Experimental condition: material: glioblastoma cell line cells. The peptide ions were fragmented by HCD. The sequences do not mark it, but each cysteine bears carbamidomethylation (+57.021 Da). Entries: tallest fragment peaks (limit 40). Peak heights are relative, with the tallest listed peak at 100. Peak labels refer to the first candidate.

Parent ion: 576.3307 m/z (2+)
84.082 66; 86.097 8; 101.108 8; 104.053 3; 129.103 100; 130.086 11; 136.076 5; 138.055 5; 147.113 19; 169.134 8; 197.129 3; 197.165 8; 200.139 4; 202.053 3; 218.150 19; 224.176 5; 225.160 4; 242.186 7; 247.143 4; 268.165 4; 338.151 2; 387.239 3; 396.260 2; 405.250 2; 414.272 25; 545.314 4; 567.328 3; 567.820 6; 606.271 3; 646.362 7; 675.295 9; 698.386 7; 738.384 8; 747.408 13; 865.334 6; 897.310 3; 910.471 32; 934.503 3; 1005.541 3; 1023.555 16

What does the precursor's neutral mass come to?
Multiplying (m/z − 1.00728) by 2 gives a neutral mass of 1150.647 Da.

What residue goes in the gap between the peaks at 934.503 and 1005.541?
For a gap of 71.038, the match is alanine (A), with residue mass 71.037.

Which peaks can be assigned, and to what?
m/z 147.113: y1 +K
m/z 218.150: y2 +A
m/z 414.272: y4 +PV
m/z 545.314: y5 +M
m/z 646.362: y6 +T
m/z 747.408: y7 +T
m/z 910.471: y8 +Y
m/z 1023.555: y9 +L
m/z 242.186: b2 +KL
m/z 405.250: b3 +Y
m/z 738.384: b6 +TTM
m/z 934.503: b8 +PV
m/z 1005.541: b9 +A
m/z 129.103: y1-H2O
m/z 130.086: y1-NH3
m/z 200.139: y2-H2O
m/z 396.260: y4-H2O
m/z 224.176: b2-H2O
m/z 225.160: b2-NH3
m/z 387.239: b3-H2O
m/z 101.108: a1
m/z 567.328: parent-H2O^2
m/z 567.820: parent-NH3^2
m/z 169.134: internal PV-CO
m/z 197.129: internal PV
m/z 268.165: internal PVA
m/z 84.082: K-NH3 immonium
m/z 86.097: L/I immonium
m/z 104.053: M immonium
m/z 136.076: Y immonium

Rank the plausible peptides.
- KLYTTMPVAK (confidence 0.99)

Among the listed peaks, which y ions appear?
y1, y2, y4, y5, y6, y7, y8 and y9.

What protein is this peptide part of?
Eukaryotic translation initiation factor 3 subunit L (EIF3L, Q9Y262), residues 465 to 474.

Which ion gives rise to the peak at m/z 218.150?
Ion y2 is the peak at m/z 218.150: the last 2 residues (AK), charge 1+.